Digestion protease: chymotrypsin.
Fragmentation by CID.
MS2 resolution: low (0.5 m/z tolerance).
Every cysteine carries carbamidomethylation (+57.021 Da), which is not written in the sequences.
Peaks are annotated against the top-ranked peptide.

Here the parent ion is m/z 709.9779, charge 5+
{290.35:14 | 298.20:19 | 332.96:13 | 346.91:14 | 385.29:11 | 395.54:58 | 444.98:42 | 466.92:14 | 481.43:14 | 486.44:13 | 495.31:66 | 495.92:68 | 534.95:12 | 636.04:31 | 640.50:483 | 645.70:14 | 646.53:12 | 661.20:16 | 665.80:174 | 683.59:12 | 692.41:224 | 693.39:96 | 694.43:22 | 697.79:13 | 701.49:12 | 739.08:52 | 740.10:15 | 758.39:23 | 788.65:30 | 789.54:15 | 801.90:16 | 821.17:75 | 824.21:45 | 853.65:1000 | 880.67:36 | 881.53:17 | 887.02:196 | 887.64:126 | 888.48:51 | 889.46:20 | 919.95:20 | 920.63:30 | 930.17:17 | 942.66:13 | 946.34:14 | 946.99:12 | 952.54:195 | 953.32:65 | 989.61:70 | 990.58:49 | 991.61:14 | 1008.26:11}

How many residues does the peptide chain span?
Peptide length = 35 residues.

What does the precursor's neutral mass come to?
Result 3544.853 Da; calc: (m/z − 1.00728) × 5.

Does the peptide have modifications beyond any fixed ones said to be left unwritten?
Negative.

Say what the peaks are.
444.98 = b8²⁺, 495.31 = b9²⁺, 692.41 = b6, 693.39 = b6 M+1, 739.08 = y14²⁺, 788.65 = y15²⁺, 824.21 = y16²⁺, 880.67 = y17²⁺, 887.02 = y27³⁺, 952.54 = y29³⁺, 989.61 = b9, 990.58 = b9 M+1

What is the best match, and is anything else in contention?
DRLPPLPVTPGMEGAGVVIAVGEGVSDRKAGDRVM (prob. 0.99)

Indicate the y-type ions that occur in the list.
y14, y15, y16, y17, y27 and y29.

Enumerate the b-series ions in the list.
b6, b8 and b9.